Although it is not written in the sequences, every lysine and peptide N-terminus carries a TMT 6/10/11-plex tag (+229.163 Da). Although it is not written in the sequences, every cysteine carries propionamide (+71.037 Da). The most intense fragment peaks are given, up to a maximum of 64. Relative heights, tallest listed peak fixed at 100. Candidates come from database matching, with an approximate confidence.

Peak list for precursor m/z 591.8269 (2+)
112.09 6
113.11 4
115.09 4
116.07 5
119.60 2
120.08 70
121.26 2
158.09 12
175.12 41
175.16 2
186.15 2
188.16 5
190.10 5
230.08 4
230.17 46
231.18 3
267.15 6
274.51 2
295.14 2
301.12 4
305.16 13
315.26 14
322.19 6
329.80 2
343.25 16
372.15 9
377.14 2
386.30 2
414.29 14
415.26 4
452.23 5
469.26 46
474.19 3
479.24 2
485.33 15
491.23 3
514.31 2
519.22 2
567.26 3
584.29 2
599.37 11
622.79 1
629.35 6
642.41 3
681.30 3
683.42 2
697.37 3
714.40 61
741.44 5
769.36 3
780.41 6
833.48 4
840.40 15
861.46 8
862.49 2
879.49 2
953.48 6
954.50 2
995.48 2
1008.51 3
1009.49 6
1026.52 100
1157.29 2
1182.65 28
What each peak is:
y_1+	175.12
y_2+	322.19
y_3+	469.26
y_4+	584.29
y_6+	769.36
y_7+	840.40
b_1+	343.25
b_2+	414.29
b_3+	485.33
b_4+	599.37
b_5+	714.40
b_6+	861.46
y_1-NH3+	158.09
y_2-NH3+	305.16
y_3-NH3+	452.23
y_4-NH3+	567.26
y_5-NH3+	681.30
b_5-NH3+	697.37
a_1+	315.26
a_2+	386.30
a_6+	833.48
parent+	1182.65
internal-ND	230.08
internal-FF-CO	267.15
internal-FF	295.14
internal-AND	301.12
internal-AAND	372.15
internal-NDF	377.14
immonium R-NH3	112.09
immonium F	120.08
tag ion	230.17
Match: LAANDFFR (99%)
Chemical formula: C52[13C]4H84N13[15N]O14
Monoisotopic mass: 1181.6396 Da
Bonds covered: 7 of 7
Species: Mus musculus

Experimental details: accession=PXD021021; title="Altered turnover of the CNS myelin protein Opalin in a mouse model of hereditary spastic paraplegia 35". Sample from Mus musculus. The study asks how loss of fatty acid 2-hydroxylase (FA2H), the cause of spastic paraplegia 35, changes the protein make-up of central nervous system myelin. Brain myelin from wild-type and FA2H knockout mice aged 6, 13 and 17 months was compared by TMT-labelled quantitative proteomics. Sample details: material: brain myelin; mixed conditions: wild type and FA2H knockout at 6, 13 and 17 months. Digest: trypsin. Note that the instrument was LTQ Orbitrap Velos. Fragment m/z values are singly charged equivalents where a charge could be assigned, and as recorded otherwise.